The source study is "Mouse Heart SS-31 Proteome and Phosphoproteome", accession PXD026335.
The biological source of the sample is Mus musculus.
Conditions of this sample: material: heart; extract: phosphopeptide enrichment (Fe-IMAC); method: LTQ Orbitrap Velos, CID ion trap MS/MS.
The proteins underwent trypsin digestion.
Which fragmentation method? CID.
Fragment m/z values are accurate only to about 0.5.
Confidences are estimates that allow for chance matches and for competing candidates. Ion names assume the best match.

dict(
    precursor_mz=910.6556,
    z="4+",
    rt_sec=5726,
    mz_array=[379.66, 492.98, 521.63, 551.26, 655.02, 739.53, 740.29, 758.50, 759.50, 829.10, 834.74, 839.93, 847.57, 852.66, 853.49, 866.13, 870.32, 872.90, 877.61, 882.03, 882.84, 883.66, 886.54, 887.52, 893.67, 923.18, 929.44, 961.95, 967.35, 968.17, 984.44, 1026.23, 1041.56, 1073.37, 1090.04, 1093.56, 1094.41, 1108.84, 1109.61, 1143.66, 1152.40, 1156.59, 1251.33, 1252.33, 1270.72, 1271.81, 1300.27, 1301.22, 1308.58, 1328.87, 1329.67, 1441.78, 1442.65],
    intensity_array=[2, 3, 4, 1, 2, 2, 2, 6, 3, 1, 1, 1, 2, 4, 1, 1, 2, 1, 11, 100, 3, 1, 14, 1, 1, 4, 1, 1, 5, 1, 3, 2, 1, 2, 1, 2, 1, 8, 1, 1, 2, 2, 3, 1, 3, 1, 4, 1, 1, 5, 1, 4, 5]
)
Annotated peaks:
758.50	y7+
379.66	y7++
984.44	y9+ +PE
492.98	y9++
882.03	y24+++
1108.84	b19++
1300.27	b22++ +S(ph)SE
1152.40	y11-H2O+
1251.33	b22-H3PO4++
886.54	prec-H3PO4++++
759.50	y7+ isotope
Candidate sequences: {"(ac)-M(ox)EDVTLHIVERPYSGFPDAS(ph)SEGPEPTQGEAR": "40%", "(ac)-M(ox)EDVTLHIVERPYSGFPDASS(ph)EGPEPTQGEAR": "25%", "(ac)-M(ox)EDVTLHIVERPYS(ph)GFPDASSEGPEPTQGEAR": "15%", "(ac)-M(ox)EDVT(ph)LHIVERPYSGFPDASSEGPEPTQGEAR": "5%"}
The peaks do not settle the modification site.
Protein: Caveolae-associated protein 1 (Cavin1, O54724)
Protein positions: 1-32
Protein's organism: Mus musculus